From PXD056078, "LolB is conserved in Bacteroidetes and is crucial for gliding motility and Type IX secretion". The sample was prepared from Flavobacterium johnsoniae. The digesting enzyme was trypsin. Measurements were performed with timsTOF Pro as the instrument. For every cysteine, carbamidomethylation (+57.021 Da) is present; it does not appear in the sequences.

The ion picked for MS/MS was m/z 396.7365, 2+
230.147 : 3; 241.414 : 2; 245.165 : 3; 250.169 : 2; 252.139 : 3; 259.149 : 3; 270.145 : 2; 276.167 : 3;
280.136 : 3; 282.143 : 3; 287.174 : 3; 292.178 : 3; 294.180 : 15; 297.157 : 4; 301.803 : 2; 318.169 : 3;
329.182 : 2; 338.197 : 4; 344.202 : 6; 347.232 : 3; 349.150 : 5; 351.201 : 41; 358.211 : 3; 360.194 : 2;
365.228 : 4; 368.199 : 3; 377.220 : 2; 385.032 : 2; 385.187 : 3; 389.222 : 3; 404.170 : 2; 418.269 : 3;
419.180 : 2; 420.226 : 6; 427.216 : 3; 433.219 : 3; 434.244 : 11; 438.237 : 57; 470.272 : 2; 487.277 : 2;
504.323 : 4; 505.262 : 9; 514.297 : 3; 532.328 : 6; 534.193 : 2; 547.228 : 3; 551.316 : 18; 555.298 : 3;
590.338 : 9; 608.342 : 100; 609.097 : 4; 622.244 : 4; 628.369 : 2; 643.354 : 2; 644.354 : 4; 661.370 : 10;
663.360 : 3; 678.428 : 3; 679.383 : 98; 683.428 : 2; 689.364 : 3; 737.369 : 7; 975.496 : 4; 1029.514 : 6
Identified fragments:
276.167 y5^2
294.180 y2
329.182 int AGLS
351.201 y3
420.226 y4-H2O
438.237 y4
551.316 y5
590.338 y6-H2O
608.342 y6
661.370 y7-H2O
679.383 y7
ID: LAGLSGFK
Certainty: firm
Close rivals: n/a
Chemical formula: C37H61N9O10
Monoisotopic mass: 791.4541 Da
Precursor error: +5.4 ppm
Intensity explained: 67%
Backbone bonds with an ion: 6 of 7
Observed mass: 791.458 Da
Order not fixed by the main ion series: F7-K8